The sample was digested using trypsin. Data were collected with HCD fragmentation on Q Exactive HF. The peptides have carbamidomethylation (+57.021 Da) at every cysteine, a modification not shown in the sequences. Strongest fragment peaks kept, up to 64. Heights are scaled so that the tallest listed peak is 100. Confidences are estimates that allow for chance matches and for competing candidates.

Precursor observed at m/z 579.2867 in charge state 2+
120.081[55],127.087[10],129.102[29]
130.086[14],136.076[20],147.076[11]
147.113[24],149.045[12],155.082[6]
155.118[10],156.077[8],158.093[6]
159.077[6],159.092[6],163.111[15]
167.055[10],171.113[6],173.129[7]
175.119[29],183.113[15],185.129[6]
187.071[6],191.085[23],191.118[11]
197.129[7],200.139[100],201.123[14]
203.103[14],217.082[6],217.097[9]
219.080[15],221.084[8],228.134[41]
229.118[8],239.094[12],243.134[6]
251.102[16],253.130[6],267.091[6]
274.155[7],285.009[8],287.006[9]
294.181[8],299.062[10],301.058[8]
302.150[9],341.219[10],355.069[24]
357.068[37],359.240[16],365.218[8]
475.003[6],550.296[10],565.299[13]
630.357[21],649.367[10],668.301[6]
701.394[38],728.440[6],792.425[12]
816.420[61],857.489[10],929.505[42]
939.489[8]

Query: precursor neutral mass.
Evaluating 2 × (m/z − 1.00728) gives 1156.559 Da.

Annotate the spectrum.
  147.11 y1 +K
  294.18 y2 +F
  365.22 y3 +A
  565.30 y5 +AE
  792.43 y7 +NI
  939.49 y8 +F
  219.08 b2 +M(ox)A
  129.10 y1-H2O
  130.09 y1-NH3
  155.08 b2-CH4SO
  302.15 b3-CH4SO
  191.09 a2
  120.08 imm(F)

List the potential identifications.
M(ox)AFNIAEAFK, 0.99

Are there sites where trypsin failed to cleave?
There are none.